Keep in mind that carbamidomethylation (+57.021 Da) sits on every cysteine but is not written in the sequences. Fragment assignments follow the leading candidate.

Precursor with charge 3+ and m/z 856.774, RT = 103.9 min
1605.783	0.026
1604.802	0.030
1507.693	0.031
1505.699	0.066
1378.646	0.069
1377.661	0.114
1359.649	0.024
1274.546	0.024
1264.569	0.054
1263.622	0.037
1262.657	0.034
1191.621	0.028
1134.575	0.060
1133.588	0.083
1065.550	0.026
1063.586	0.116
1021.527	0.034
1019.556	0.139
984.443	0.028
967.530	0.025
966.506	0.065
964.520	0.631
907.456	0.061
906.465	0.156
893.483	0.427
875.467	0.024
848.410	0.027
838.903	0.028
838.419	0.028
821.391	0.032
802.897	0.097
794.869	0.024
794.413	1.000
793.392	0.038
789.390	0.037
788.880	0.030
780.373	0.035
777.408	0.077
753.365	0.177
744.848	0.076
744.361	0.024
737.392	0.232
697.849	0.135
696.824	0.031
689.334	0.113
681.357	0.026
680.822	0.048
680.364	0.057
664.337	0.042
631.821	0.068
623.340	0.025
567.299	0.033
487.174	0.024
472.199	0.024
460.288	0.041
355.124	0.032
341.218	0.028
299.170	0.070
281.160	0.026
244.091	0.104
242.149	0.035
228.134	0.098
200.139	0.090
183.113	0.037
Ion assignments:
- 460.29: y4
- 623.34: y5 +Y
- 680.36: y6 +G
- 737.39: y7 +G
- 794.41: y8 +G
- 893.48: y9 +V
- 964.52: y10 +A
- 1063.59: y11 +V
- 1021.53: y19^2+
- 242.15: b3 +LGA
- 299.17: b4 +G
- 664.34: b7 +LDH
- 906.47: b9 +LE
- 1019.56: b10 +L
- 1133.59: b11 +N
- 567.30: b11^2+
- 631.82: b12^2+ +E
- 1377.66: b13 +D
- 689.33: b13^2+
- 1505.70: b14 +Q
- 753.37: b14^2+
- 1604.80: b15 +V
- 802.90: b15^2+
- 838.42: b16^2+ +A
- 875.47: y9-18
- 281.16: b4-18
- 1359.65: b13-18
- 680.82: b13-17^2+
- 744.36: b14-18^2+
- 744.85: b14-17^2+
- 907.46: b18-18^2+
- 200.14: int LN-28
- 228.13: int LN
- 244.09: int NE
- 472.20: int LNED
- 487.17: int NEDQ
Rank 1: LGAGLDHLELNEDQVAVGGGYSVVR (confidence 0.99)
Formula: C111H178N32O38
Monoisotopic mass: 2567.2980 Da
Cleavages seen: 17 of 24
Protein's organism: Bacillus atrophaeus
Stretches of unproven order: L1-A3, L5-D6, L8-E9, S22-R25

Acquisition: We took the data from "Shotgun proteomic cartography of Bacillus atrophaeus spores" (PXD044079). The sample material stems from Bacillus atrophaeus ATCC 9372. Sample conditions: strain: ATCC 9372; material: spores; extract: SDS-PAGE single band, trypsin digest. Protease: trypsin. MS used: Q Exactive HF.